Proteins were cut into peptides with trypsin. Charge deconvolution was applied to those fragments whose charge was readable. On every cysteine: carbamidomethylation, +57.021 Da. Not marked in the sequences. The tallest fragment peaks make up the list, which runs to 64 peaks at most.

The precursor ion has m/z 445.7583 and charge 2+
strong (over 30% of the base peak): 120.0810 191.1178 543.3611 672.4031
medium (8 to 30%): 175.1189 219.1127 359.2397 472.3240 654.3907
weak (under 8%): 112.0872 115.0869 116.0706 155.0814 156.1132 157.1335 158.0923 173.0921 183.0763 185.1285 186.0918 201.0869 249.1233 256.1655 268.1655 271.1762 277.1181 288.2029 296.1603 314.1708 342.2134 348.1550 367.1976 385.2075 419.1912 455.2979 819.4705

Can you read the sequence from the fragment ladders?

The 2+ precursor ion, m/z 445.7583, has neutral mass 889.502 Da.

y series, C-terminal residue first, counted from water plus a proton (19.018):
y1 175.1189: +156.1011 = R
y2 288.2029: +113.0840 = L/I
y3 359.2397: +71.0368 = A
y4 472.3240: +113.0843 = L/I
y5 543.3611: +71.0371 = A
y6 672.4031: +129.0420 = E
y7 819.4705: +147.0674 = F
Intact peptide (MH+) less the final y ion: 71.04 = A

Here is the b series, read from the N-terminus and starting from a proton (1.007):
b2 219.1127: +218.1054 = a gap that fits A + F (order open)
b3 348.1550: +129.0423 = E
b4 419.1912: +71.0362 = A

The peptide that matches is AFEAIALR, with a calculated mass of 889.502 Da. These steps cannot tell L from I.

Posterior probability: 99%
Labelled peaks: imm(R-NH3) = 112.0872, imm(F) = 120.0810, internal AI-CO = 157.1335, y1-NH3 = 158.0923, internal EA-CO = 173.0921, y1 = 175.1189, internal EA-H2O = 183.0763, internal AI = 185.1285, a2 = 191.1178, internal EA = 201.0869, b2 = 219.1127, internal FE-CO = 249.1233, internal AIA = 256.1655, y2-NH3 = 271.1762, internal FE = 277.1181, y2 = 288.2029, internal EAI-H2O = 296.1603, internal EAI = 314.1708, y3-NH3 = 342.2134, b3 = 348.1550, y3 = 359.2397, internal EAIA = 385.2075, b4 = 419.1912, y4-NH3 = 455.2979, y4 = 472.3240, y5 = 543.3611, y6-H2O = 654.3907, y6 = 672.4031, y7 = 819.4705